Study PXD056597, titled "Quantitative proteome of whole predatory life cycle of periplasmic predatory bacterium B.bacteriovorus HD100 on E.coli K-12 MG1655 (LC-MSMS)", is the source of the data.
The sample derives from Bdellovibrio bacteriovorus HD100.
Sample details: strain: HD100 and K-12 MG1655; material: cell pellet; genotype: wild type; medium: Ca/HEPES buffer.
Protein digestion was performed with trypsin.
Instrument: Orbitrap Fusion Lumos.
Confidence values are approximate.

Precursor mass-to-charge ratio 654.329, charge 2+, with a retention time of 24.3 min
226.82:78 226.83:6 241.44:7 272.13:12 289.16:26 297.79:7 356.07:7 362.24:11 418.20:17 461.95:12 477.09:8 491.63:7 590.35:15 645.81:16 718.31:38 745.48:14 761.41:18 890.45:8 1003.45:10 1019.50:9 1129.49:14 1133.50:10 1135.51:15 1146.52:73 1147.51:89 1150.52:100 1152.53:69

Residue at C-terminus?
Arginine (R)

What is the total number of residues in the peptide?
It contains 9 residues.

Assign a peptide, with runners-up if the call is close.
{"[TMTpro]-GVEGNEENR": 0.99}

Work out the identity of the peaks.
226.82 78 n/a
226.83 6 n/a
241.44 7 n/a
272.13 12 y2-NH3
289.16 26 y2
297.79 7 n/a
356.07 7 n/a
362.24 11 b1
418.20 17 y3
461.95 12 n/a
477.09 8 n/a
491.63 7 n/a
590.35 15 b3
645.81 16 precursor-NH3²⁺
718.31 38 y6
745.48 14 n/a
761.41 18 b5
890.45 8 b6
1003.45 10 n/a
1019.50 9 b7
1129.49 14 n/a
1133.50 10 n/a
1135.51 15 n/a
1146.52 73 n/a
1147.51 89 n/a
1150.52 100 n/a
1152.53 69 n/a

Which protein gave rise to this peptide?
ABC-type transport system involved in gliding motility (gldG, Q6MP41), residues 129 to 137.

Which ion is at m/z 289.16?
m/z 289.16 corresponds to y2, i.e. the last 2 residues (NR), charge 1+.

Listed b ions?
b1, b3, b5, b6 and b7.